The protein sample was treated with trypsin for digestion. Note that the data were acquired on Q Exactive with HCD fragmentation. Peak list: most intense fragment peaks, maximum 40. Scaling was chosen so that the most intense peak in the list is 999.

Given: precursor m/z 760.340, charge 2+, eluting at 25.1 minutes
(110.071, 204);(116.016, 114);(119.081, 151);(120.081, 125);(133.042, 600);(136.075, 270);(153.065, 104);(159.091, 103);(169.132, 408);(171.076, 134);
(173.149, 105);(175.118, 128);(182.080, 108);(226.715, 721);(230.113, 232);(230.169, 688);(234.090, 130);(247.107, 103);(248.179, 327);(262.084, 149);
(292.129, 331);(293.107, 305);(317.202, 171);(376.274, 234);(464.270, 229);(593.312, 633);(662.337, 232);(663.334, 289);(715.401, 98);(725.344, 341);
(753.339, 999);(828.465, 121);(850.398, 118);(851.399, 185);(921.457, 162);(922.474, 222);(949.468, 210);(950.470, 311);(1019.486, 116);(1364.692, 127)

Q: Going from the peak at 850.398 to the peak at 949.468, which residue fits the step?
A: The peaks are 99.070 apart, matching valine (V) with residue mass 99.068.

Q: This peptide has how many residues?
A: Number of residues: 10.

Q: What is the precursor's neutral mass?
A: 1518.665 Da. Working: subtract the proton mass 1.00728 from the m/z, then multiply by 2.

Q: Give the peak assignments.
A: imm. F 120.081; imm. C(cam) 133.042; imm. Y 136.075; y1+ 182.080; whole tag 230.169; y2-H2O+ 292.129; y2-NH3+ 293.107; b1+ 317.202; b2+ 464.270; b3+ 593.312; a4+ 725.344; b4+ 753.339; b5+ 850.398; a6+ 921.457; b6+ 949.468

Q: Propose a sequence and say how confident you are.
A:
  [TMT6plex]-SFEC[Carbamidomethyl]PVC[Carbamidomethyl]TQY (prob. 99%)

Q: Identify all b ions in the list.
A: b1, b2, b3, b4, b5 and b6.